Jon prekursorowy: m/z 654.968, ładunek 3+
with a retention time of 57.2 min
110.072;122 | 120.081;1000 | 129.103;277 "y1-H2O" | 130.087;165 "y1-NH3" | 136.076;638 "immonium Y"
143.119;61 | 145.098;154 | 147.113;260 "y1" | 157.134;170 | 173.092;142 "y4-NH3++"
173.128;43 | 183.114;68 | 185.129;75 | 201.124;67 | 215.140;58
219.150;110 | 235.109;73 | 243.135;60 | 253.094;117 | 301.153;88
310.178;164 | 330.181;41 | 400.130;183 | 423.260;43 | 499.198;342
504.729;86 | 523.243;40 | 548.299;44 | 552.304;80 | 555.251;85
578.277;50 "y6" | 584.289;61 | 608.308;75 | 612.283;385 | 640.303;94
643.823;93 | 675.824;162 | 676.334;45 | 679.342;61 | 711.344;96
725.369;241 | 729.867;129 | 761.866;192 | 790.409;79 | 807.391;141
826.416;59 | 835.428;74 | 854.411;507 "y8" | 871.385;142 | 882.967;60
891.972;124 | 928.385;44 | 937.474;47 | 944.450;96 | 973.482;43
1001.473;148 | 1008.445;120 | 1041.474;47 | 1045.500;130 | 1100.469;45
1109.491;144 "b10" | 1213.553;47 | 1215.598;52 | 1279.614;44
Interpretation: DGYPSDPELIYLTDGASK + a sodium ion in place of a proton (+21.982 Da) (site open), 0.40; or another sequence or form, 0.60

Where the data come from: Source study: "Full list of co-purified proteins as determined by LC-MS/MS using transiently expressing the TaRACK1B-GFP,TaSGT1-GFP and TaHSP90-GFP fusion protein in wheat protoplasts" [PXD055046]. Organism of origin: Triticum aestivum. The sample: material: protoplasts; genotype: transient expression of TaSGT1-GFP; treatment: bait TaSGT1-GFP; time: 16 h after transfection; extract: immunoprecipitation eluate. Enzymatic digestion was performed using trypsin. Ions fragmented via HCD.